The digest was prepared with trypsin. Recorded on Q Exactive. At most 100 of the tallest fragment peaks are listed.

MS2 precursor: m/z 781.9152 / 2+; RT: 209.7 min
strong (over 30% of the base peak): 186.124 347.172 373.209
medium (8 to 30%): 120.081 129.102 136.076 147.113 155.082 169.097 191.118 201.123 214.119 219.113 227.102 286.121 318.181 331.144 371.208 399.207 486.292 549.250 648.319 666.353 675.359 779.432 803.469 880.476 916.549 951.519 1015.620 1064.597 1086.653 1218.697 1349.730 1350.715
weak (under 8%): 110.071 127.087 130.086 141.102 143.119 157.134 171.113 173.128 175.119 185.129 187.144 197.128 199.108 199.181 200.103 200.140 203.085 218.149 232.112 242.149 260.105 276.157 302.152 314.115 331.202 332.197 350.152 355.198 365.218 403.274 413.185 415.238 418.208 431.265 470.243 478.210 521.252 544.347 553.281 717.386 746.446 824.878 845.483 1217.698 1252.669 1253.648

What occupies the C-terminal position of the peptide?
It is lysine (K).

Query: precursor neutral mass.
Neutral mass: 1561.816 Da; formula: (m/z − 1.00728) × 2.

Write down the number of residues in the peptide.
15 residues.

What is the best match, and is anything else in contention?
NVPGMLATISDVFAK - almost certain, 99%

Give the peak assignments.
- y1 +K, 147.113
- y2 +A, 218.149
- y3 +F, 365.218
- y6 +SDV, 666.353
- y7 +I, 779.432
- y8 +T, 880.476
- y9 +A, 951.519
- y10 +L, 1064.597
- y12 +GM, 1252.669
- y13 +P, 1349.730
- y13^2, 675.359
- b2 +NV, 214.119
- y1-18, 129.102
- y1-17, 130.086
- y2-18, 200.140
- y2-17, 201.123
- a2, 186.124
- int. PGM, 286.121
- int. GML, 302.152
- int. VFA, 318.181
- int. PGML, 399.207
- int. PGMLA, 470.243
- imm. F, 120.081
Probably co-isolated: FAQMAVLGFIIPEK, 2+, precursor 782.43. Ions: b2 219.113, y2 276.157, b3 347.172, y3 373.209, b4 478.210, y4 486.292, b5 549.250, b6 648.319, y6 746.446, y7 803.469, y8 916.549, y9 1015.620, y10 1086.653, y11 1217.698